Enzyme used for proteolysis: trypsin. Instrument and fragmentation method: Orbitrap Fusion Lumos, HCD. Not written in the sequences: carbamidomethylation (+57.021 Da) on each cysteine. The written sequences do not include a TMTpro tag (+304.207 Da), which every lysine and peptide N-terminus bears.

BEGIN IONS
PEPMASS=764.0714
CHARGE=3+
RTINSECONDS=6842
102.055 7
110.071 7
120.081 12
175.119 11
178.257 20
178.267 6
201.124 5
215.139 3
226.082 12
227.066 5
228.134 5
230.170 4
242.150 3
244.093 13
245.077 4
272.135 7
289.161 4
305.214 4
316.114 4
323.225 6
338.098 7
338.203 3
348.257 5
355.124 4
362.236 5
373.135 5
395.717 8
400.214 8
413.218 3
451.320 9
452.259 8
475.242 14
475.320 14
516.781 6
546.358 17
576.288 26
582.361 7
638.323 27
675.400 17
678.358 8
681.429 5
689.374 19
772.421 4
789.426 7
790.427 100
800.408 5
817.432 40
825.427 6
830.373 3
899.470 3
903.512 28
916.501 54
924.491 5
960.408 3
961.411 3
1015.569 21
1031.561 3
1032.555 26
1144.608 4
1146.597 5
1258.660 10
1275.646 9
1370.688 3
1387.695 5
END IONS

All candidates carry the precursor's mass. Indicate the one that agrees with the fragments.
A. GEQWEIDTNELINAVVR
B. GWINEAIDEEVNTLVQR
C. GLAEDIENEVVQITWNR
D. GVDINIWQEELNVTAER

C, peptide GLAEDIENEVVQITWNR.

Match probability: 0.99
Identified fragments: y1 (175.119) | y2 (289.161) | y3 (475.242) | y4 (576.288) | y5 (689.374) | y6 (817.432) | y7 (916.501) | y8 (1015.569) | y9 (1144.608) | y10 (1258.660) | y11 (1387.695) | b1 (362.236) | b2 (475.320) | b3 (546.358) | b4 (675.400) | b5 (790.427) | b6 (903.512) | b7 (1032.555) | b8 (1146.597) | b9 (1275.646) | y2-NH3 (272.135) | y6-NH3 (800.408) | y6-H2O++ (400.214) | y7-NH3 (899.470) | b5-H2O (772.421) | int(IT) (215.139) | int(EN-H2O) (226.082) | int(ED-H2O) (227.066) | int(VQ) (228.134) | int(QI) (242.150) | int(EN) (244.093) | int(ED) (245.077) | int(AED) (316.114) | int(ENE-H2O) (355.124) | int(ENE) (373.135) | immonium E (102.055) | intact tag (305.214)